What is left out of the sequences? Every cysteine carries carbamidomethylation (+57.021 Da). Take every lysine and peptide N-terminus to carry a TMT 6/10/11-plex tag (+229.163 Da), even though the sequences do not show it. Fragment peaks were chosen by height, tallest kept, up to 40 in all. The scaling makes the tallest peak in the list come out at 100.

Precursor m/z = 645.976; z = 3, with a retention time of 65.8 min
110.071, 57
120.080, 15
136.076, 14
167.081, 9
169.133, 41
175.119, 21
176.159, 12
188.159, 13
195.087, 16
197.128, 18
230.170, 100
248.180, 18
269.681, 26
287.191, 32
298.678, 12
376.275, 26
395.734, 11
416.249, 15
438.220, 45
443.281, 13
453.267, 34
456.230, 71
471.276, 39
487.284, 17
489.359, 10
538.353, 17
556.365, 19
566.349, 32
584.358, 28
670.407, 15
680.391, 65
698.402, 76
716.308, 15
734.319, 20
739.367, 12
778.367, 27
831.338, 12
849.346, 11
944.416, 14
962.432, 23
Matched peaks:
ion	m/z
y1	175.119
y4	456.230
y6	734.319
y7	849.346
y8	962.432
b1	287.191
b5	778.367
y4-H2O	438.220
y6-H2O	716.308
y7-H2O	831.338
y8-H2O	944.416
b3-H3PO4	453.267
b4-H3PO4	566.349
b5-H3PO4	680.391
int. PV-CO	169.133
int. HG	195.087
int. PV	197.128
imm. H	110.071
imm. Y	136.076
whole tag	230.170
Call: GPS[+79.9663]LNPVLDYDHGSR (0.55) / GPSLNPVLDYDHGS[+79.9663]R (0.45)
Protein match: Matrin-3 (MATR3, P43243); Position in protein: 193-207; Observed mass: 1934.906 Da

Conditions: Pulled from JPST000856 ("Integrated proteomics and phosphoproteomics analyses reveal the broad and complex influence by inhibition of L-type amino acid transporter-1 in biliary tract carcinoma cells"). The sample was prepared from Homo sapiens. Recorded for this sample: strain: KKU-100; material: biliary tract cancer cells; extract: IMAC phosphopeptide enrichment. Cleavage enzyme: trypsin. The mass spectrometer used for acquisition was Q Exactive.